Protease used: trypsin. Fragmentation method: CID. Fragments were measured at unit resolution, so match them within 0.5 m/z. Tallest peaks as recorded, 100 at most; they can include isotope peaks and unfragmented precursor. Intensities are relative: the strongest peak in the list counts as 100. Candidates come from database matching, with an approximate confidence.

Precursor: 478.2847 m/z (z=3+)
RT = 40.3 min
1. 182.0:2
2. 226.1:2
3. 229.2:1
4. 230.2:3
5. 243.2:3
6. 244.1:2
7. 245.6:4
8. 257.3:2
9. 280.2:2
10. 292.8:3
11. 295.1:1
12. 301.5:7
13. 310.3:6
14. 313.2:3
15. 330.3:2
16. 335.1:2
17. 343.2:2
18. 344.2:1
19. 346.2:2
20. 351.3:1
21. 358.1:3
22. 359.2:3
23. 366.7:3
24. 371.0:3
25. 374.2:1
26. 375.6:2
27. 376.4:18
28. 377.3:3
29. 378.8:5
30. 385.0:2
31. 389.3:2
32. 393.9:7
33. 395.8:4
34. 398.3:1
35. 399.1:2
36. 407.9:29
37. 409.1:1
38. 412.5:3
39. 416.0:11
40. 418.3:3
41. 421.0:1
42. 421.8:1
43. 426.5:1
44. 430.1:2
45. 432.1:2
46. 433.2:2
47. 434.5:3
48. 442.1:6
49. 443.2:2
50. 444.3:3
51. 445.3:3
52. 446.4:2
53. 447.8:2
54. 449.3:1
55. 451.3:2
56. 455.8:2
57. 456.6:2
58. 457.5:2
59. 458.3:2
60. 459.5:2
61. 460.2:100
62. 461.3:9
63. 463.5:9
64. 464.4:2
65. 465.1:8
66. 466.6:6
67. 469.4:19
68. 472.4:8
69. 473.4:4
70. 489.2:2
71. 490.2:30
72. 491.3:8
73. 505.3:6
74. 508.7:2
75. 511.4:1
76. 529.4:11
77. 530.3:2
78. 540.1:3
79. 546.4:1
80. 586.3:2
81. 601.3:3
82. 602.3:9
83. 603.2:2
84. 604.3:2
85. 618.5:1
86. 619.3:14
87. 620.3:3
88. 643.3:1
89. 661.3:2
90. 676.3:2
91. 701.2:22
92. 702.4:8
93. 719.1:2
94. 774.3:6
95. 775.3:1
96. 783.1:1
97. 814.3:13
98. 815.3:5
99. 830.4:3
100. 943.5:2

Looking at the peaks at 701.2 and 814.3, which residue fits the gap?
For a gap of 113.1, the match is leucine or isoleucine (L/I), with residue mass 113.1.

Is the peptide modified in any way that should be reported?
Yes, it has a TMT 6/10/11-plex tag on the N-terminus and a TMT 6/10/11-plex tag on K9.

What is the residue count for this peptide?
Residues: 9.

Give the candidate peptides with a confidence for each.
(+229.16)-LSVGDIENK(+229.16) - near certain, 99%

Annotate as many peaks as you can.
mz,ion
376.4,y1
490.2,y2
619.3,y3
366.7,y4++
343.2,b1
430.1,b2
701.2,b5
814.3,b6
407.9,b6++
601.3,y3-H2O
602.3,y3-NH3
463.5,b7-H2O++
529.4,b8++ or b3
377.3,y1 M+1
491.3,y2 M+1
603.2,y3-NH3 M+1
620.3,y3 M+1
702.4,b5 M+1
815.3,b6 M+1

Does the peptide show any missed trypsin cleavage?
No.